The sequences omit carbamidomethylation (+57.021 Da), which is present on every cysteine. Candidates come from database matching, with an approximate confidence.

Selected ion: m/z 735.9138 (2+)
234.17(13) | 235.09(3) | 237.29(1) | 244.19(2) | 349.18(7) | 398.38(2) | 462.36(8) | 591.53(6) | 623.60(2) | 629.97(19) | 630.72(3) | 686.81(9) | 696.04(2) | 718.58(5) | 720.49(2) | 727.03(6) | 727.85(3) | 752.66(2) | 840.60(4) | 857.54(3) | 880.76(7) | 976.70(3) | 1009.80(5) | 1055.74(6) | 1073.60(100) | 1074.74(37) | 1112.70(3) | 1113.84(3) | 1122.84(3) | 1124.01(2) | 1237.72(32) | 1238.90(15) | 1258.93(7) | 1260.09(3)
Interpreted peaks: y_2+ +SK (234.17) | y_3+ +N(deam) (349.18) | y_4+ +L (462.36) | y_5+ +E (591.53) | y_6+ +E (720.49) | y_8+ +KQ (976.70) | y_9+ +P (1073.60) | y_11+ +GK (1258.93) | y_11++ (629.97) | y_12++ +L (686.81) | b_4+ (398.38) | b_6+ +PK (623.60) | b_8+ +QE (880.76) | b_9+ +E (1009.80) | b_10+ +L (1122.84) | b_11+ +N(deam) (1237.72) | y_9-H2O+ (1055.74) | p-H2O++ (727.03) | y_9+ isotope (1074.74) | b_10+ isotope (1124.01) | b_11+ isotope (1238.90) | y_11+ isotope (1260.09)
Top candidate: VLGKPKQEELN(deam)SK
Match probability: 0.99
Mods: deamidation on N11
Elemental formula: C64H111N17O22
Error: +2.8 ppm
Intensity explained: 90%
Cleavages seen: 10 of 12
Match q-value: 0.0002
Species: Mus musculus
Neutral mass: 1469.813 Da
Stretches of unproven order: G3-K4, S12-K13

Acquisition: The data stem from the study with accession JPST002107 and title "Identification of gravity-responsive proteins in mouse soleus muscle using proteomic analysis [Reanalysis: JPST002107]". Organism: Mus musculus. Experimental condition: strain: C57BL/6J; material: soleus muscle; treatment: spaceflight. Enzymatic digestion was performed using trypsin. Instrument for these spectra: LTQ Orbitrap Elite. Low-resolution MS/MS; allow 0.5 m/z on fragment masses.